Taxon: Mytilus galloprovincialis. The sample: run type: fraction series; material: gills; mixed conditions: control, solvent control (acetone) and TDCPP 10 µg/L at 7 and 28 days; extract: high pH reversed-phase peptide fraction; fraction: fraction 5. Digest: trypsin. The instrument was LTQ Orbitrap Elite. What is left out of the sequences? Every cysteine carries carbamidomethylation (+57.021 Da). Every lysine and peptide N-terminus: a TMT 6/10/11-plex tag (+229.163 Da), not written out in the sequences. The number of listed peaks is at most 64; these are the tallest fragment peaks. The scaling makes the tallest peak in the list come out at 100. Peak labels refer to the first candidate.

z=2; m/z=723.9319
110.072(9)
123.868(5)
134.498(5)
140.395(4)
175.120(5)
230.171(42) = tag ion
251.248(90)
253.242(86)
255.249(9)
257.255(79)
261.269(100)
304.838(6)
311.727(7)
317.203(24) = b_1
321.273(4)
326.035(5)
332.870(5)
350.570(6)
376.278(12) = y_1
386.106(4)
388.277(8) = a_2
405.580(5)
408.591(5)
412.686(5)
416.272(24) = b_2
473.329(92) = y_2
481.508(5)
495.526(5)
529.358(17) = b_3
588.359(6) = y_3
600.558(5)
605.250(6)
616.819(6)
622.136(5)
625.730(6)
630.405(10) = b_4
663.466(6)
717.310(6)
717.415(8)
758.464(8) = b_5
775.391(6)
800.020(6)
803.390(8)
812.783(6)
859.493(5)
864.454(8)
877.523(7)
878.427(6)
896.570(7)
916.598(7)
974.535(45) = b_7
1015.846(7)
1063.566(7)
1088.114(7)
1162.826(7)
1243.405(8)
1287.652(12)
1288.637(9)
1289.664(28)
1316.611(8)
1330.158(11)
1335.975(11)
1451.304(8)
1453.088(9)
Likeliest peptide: SVLTQTDPK
ID confidence: near certain, 99%
Error: -0.2 ppm
Intensity explained: 29%
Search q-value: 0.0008
Source protein: C2H2-type domain-containing protein (MGAL_10B092752, A0A8B6CPA9)
Observed mass: 1445.849 Da
Residues whose order the peaks leave open: none